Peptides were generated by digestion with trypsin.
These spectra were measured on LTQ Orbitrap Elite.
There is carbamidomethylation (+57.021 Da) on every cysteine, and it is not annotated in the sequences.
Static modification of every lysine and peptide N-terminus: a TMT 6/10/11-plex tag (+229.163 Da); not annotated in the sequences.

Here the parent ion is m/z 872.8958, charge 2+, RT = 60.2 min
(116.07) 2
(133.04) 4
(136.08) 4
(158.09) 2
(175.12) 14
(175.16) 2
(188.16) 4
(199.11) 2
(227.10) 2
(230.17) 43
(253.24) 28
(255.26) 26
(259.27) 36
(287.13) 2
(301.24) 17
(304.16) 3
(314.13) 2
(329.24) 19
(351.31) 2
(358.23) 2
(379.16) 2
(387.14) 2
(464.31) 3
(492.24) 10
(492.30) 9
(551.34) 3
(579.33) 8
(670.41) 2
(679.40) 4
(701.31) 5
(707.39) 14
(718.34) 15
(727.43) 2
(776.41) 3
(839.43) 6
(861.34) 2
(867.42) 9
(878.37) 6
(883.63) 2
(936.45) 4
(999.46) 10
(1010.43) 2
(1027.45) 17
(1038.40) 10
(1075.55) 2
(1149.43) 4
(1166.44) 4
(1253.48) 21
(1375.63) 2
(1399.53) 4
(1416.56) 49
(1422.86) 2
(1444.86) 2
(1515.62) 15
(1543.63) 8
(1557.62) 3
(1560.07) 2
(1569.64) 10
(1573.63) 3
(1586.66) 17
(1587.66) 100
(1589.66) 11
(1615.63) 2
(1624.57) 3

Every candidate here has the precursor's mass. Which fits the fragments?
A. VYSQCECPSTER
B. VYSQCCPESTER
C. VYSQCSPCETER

B - VYSQCCPESTER.

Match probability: 99%
Fragment assignments: 133.04 = imm. C(cam), 136.08 = imm. Y, 158.09 = y1-NH3, 175.12 = y1, 199.11 = int(PE-CO), 227.10 = int(PE), 230.17 = tag ion, 287.13 = y2-NH3, 301.24 = a1, 304.16 = y2, 314.13 = int(PES), 329.24 = b1, 379.16 = int(YSQ), 387.14 = int(CPE), 464.31 = a2, 492.24 = y4, 492.30 = b2, 551.34 = a3, 579.33 = b3, 679.40 = a4, 701.31 = y6-NH3, 707.39 = b4, 718.34 = y6, 839.43 = a5, 861.34 = y7-NH3, 867.42 = b5, 878.37 = y7, 999.46 = a6, 1010.43 = b6-NH3, 1027.45 = b6, 1038.40 = y8, 1149.43 = y9-NH3, 1166.44 = y9, 1253.48 = y10, 1399.53 = y11-NH3, 1416.56 = y11